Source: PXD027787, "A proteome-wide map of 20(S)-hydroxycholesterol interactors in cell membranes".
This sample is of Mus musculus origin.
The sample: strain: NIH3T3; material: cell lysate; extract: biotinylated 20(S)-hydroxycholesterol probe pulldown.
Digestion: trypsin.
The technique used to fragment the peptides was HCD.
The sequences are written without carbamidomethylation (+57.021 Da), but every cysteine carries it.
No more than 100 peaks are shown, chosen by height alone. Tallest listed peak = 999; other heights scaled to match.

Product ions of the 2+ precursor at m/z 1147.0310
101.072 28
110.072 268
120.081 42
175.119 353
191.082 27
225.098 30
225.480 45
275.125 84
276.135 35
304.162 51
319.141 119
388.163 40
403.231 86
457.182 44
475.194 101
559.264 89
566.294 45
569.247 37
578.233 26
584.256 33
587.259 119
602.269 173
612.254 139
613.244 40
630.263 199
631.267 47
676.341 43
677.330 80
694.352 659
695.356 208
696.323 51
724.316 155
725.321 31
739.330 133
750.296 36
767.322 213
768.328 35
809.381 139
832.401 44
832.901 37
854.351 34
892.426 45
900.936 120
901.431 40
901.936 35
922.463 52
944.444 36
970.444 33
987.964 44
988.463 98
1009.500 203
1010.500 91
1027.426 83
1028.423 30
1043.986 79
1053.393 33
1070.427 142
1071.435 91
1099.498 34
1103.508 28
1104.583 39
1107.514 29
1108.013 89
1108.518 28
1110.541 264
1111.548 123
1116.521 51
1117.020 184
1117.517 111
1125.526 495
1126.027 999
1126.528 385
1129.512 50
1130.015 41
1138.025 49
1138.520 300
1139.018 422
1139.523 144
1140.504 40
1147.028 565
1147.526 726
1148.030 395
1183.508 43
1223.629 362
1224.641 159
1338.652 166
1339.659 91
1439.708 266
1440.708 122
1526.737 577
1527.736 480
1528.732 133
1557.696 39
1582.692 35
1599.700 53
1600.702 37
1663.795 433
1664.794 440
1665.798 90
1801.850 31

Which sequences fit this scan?
(+43.01)-FQSSHHSTDITSLDQYVER
How sure: probable, 90%
Not ruled out: nothing close

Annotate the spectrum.
175.119 = y1, 304.162 = y2, 403.231 = y3, 566.294 = y4, 694.352 = y5, 809.381 = y6, 922.463 = y7, 1009.500 = y8, 1110.541 = y9, 1223.629 = y10, 1338.652 = y11, 1439.708 = y12, 1526.737 = y13, 1663.795 = y14, 832.401 = y14^2+, 900.936 = y15^2+, 944.444 = y16^2+, 987.964 = y17^2+, 191.082 = b1, 319.141 = b2, 630.263 = b5, 767.322 = b6, 854.351 = b7, 1070.427 = b9, 1183.508 = b10, 1599.700 = b14, 676.341 = y5-H2O, 677.330 = y5-NH3, 892.426 = y15-NH3^2+, 388.163 = b3-H2O, 475.194 = b4-H2O, 612.254 = b5-H2O, 613.244 = b5-NH3, 750.296 = b6-NH3, 1053.393 = b9-NH3, 1582.692 = b14-NH3, 602.269 = a5, 739.330 = a6, 1138.025 = parent-H2O^2+, 1138.520 = parent-NH3^2+, 1147.028 = parent^2+, 225.098 = int. SH, 275.125 = int. HH, 101.072 = imm Q, 110.072 = imm H, 120.081 = imm F, 631.267 = b5 iso1, 695.356 = y5 iso1, 768.328 = b6 iso1, 832.901 = y14^2+ iso1, 901.431 = y15^2+ iso1, 901.936 = y15^2+ iso2, 988.463 = y17^2+ iso1, 1010.500 = y8 iso1, 1071.435 = b9 iso1, 1111.548 = y9 iso1, 1139.018 = parent-NH3^2+ iso1, 1139.523 = parent-NH3^2+ iso2, 1147.526 = parent^2+ iso1, 1148.030 = parent^2+ iso2, 1224.641 = y10 iso1, 1339.659 = y11 iso1, 1440.708 = y12 iso1, 1527.736 = y13 iso1, 1528.732 = y13 iso2, 1600.702 = b14 iso1, 1664.794 = y14 iso1, 1665.798 = y14 iso2